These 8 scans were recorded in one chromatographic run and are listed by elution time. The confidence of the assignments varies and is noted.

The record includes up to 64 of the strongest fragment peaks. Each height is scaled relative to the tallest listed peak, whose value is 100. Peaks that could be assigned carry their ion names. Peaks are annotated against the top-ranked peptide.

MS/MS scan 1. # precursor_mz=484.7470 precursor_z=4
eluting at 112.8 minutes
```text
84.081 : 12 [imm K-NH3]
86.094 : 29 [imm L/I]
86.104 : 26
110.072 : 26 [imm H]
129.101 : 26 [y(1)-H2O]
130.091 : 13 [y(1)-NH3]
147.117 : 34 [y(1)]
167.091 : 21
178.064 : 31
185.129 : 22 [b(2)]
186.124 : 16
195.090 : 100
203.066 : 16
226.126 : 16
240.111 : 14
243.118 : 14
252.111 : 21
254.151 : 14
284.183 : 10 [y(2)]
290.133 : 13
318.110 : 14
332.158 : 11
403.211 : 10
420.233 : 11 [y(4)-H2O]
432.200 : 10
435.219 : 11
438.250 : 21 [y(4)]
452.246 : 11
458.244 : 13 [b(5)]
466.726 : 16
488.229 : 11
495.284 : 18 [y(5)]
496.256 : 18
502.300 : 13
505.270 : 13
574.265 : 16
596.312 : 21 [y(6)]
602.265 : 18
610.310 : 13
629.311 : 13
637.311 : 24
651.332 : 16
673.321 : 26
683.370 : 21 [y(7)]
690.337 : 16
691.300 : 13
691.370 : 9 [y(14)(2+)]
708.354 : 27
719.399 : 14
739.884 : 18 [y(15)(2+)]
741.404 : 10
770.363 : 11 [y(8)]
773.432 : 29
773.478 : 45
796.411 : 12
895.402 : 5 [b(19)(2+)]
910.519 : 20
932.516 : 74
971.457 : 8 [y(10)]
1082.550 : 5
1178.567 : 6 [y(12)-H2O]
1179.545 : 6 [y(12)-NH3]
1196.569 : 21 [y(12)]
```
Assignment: LAADSPGKPQNSSSTGPGHK
ID confidence: almost certain
Modified residues: none | Explained intensity: 30% | Bonds covered: 12 of 19 | Measured neutral mass: 1934.959 Da

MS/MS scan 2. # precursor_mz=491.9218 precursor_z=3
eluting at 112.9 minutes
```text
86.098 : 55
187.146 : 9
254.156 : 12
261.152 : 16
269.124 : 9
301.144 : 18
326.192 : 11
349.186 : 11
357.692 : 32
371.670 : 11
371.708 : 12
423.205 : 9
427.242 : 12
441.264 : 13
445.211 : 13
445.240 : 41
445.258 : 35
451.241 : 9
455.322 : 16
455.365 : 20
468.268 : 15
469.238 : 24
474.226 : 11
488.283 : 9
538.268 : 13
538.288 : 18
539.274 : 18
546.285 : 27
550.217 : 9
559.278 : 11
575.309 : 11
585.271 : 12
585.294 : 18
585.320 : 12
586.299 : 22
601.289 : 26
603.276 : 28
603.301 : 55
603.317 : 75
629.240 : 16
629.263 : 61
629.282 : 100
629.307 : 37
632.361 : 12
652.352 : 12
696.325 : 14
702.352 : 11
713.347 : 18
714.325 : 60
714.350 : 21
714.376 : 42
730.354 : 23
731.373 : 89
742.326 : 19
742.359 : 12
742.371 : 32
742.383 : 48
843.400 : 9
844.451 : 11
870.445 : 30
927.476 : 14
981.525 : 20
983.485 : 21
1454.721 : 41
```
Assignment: no peptide assigned
Measured neutral mass: 1472.744 Da

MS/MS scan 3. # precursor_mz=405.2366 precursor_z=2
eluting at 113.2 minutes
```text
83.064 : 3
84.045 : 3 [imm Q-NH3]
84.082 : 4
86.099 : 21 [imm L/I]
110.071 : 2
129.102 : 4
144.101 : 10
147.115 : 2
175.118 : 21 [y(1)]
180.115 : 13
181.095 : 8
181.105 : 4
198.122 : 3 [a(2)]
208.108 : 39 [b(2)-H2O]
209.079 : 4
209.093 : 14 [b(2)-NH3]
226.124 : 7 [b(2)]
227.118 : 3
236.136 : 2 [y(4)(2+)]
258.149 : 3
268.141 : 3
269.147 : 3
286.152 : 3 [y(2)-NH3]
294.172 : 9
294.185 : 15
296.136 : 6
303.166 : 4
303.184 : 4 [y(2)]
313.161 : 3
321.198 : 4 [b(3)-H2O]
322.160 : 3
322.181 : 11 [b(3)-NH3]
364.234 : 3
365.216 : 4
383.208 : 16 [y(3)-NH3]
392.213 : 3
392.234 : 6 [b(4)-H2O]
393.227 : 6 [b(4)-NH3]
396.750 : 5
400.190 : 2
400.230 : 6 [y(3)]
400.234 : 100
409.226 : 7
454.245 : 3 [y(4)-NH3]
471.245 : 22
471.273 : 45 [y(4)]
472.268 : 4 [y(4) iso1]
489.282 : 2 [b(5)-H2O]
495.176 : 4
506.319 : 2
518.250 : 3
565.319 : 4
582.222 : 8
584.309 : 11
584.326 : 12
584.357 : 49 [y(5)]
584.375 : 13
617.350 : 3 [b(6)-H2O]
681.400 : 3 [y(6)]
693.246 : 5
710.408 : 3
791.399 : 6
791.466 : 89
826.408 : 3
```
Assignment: QPIAPQR
ID confidence: highly likely
Modified residues: none | Explained intensity: 40% | Bonds covered: 6 of 6 | Measured neutral mass: 808.459 Da
Apparently also in the isolation window: THGIPQSC[Carbamidomethyl]C[Carbamidomethyl]R (3+), giving b(3) 296.136, b(4) 409.226, y(3) 495.176, y(4) 582.222

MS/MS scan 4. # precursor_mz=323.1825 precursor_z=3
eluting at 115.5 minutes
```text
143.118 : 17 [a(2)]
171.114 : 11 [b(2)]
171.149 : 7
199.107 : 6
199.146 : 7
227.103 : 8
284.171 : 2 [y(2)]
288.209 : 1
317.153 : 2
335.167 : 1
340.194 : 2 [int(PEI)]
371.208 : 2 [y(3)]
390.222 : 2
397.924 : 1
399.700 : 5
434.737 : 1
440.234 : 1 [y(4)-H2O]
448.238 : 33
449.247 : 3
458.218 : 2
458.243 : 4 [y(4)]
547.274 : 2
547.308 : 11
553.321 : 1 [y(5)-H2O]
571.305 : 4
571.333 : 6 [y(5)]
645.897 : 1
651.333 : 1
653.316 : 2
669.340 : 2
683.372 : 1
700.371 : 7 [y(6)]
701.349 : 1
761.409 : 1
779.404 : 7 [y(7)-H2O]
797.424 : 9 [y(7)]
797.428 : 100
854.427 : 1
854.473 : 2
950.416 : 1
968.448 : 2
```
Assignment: AVPEISSHK
ID confidence: highly likely
Modified residues: none | Explained intensity: 24% | Bonds covered: 6 of 8 | Measured neutral mass: 966.526 Da

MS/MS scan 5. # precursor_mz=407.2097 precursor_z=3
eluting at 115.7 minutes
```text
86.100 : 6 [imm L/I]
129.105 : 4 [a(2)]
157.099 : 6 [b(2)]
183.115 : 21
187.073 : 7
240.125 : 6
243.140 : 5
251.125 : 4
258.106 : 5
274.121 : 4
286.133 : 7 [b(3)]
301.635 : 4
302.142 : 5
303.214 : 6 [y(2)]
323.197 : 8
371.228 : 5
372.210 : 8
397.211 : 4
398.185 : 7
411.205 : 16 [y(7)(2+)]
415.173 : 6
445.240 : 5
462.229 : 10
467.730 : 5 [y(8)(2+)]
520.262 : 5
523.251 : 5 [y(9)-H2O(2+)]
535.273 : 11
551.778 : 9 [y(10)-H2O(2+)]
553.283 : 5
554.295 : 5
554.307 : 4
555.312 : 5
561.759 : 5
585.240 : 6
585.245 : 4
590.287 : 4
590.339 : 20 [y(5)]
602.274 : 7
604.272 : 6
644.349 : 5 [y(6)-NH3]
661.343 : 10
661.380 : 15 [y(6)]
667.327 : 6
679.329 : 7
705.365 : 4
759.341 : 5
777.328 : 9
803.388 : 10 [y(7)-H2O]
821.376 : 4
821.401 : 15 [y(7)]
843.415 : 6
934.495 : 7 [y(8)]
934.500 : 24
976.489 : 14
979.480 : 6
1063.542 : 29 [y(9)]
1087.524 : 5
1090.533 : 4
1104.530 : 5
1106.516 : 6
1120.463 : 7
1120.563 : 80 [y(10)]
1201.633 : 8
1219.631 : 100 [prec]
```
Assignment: VGELC[Carbamidomethyl]AGTERK
ID confidence: highly likely
Modified residues: carbamidomethylation on C5 | Explained intensity: 52% | Bonds covered: 7 of 10 | Protein's organism: Xenopus laevis | Measured neutral mass: 1218.607 Da

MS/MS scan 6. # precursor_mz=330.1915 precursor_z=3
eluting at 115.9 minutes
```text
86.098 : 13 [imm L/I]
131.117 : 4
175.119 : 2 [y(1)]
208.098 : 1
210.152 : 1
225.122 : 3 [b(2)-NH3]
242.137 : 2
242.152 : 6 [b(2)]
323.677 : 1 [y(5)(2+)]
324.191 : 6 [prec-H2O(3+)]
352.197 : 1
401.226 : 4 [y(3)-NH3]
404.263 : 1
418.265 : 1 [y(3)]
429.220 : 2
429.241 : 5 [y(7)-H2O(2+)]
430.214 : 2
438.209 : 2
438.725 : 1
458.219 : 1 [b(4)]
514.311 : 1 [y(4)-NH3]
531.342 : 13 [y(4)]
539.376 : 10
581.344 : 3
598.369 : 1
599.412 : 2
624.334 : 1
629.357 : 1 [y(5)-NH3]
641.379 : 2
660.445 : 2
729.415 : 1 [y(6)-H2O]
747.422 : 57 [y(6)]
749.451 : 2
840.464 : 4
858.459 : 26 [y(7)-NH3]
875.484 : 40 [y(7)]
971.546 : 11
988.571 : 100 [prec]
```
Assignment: LQTDISRR
ID confidence: highly likely
Modified residues: none | Explained intensity: 84% | Bonds covered: 6 of 7 | Protein's organism: Xenopus laevis | Measured neutral mass: 987.553 Da

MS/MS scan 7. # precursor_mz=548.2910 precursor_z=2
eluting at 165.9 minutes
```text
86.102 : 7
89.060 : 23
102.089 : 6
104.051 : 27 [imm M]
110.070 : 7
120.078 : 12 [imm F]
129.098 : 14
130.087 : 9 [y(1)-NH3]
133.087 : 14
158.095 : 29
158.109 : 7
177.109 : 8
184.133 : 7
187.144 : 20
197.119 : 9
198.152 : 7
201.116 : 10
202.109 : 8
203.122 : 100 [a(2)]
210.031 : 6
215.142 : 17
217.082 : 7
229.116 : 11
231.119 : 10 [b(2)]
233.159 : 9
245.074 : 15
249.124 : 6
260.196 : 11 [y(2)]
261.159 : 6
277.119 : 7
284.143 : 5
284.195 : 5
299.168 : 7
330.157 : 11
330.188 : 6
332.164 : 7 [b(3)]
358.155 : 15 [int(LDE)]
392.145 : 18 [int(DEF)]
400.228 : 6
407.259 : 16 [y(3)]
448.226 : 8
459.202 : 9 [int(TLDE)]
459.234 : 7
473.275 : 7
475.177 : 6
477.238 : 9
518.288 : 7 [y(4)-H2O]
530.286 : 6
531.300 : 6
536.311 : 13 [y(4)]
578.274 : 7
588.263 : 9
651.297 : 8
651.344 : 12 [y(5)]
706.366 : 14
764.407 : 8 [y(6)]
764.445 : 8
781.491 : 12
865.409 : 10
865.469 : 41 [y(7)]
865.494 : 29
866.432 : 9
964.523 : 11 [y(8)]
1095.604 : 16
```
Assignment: MVTLDEFLK
ID confidence: highly likely
Modified residues: none | Explained intensity: 41% | Bonds covered: 7 of 8 | Measured neutral mass: 1094.567 Da

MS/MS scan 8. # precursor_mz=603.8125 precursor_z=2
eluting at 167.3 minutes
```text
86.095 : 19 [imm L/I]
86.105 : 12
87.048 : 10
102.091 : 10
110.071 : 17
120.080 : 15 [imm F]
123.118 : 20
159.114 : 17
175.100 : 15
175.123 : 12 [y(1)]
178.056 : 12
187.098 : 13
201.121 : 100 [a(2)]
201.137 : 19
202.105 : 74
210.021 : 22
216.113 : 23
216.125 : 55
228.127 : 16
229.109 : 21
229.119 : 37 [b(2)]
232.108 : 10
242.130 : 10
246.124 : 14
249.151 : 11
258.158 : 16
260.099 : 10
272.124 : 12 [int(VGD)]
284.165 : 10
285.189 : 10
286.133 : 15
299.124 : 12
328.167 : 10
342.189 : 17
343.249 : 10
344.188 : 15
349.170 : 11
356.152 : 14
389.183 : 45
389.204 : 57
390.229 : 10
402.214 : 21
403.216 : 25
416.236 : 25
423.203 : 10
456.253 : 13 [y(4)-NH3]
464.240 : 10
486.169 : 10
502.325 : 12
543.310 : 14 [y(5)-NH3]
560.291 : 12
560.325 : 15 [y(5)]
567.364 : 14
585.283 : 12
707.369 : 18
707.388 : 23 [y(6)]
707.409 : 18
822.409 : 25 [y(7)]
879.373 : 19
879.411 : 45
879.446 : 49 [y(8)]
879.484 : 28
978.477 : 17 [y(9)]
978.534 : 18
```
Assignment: DLVGDFSNALR
ID confidence: highly likely
Modified residues: none | Explained intensity: 27% | Bonds covered: 6 of 10 | Measured neutral mass: 1205.610 Da

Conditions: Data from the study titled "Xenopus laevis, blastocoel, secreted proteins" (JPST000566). Organism: Xenopus laevis. Proteome analysis of blastocoel fluid from Xenopus laevis embryos to identify secreted proteins, using sensitive nanoLC-MS/MS with miniaturized spray columns. Proteolysis was carried out with trypsin.